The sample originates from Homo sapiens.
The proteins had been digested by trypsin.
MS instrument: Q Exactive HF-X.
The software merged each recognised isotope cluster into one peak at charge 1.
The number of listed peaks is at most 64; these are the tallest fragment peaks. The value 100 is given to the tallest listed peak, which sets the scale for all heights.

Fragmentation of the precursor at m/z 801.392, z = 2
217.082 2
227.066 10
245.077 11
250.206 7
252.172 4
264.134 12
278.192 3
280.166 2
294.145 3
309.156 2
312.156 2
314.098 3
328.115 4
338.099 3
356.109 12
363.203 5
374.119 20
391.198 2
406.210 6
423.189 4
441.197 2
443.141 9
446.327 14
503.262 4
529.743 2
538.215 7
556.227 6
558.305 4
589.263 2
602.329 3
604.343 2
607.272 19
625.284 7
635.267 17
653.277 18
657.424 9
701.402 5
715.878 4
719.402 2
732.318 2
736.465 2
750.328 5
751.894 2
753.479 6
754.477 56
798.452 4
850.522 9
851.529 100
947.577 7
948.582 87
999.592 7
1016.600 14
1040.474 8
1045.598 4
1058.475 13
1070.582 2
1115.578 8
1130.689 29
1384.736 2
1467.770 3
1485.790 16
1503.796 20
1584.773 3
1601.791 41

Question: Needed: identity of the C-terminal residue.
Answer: Lysine (K).

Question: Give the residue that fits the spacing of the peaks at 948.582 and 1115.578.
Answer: Peak-to-peak difference 166.996; matches serine (S) with phosphorylation, residue mass 166.998.

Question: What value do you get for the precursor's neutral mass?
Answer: It is 1600.769 Da, since (m/z − 1.00728) × 2 gives that value.

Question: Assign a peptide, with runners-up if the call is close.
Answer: EDEIS[Phospho]PPPPNPVVK[Label:2H(4)], very high, 99%

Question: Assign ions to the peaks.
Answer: 851.529 -> y8 | 948.582 -> y9 | 754.477 -> y7 | 1130.689 -> y11-H3PO4 | 374.119 -> b3 | 653.277 -> b6-H3PO4 | 446.327 -> y4 | 1058.475 -> b10-H3PO4 | 356.109 -> b3-H2O | 245.077 -> b2 | 227.066 -> b2-H2O | 657.424 -> y6 | 1115.578 -> y10 | 250.206 -> y2 | 406.210 -> internal-PPPN | 556.227 -> b5-H3PO4 | 750.328 -> b7-H3PO4 | 503.262 -> internal-PPPPN | 602.329 -> internal-PPPNPV | 604.343 -> internal-PPNPVV | 217.082 -> a2 | 309.156 -> internal-PPN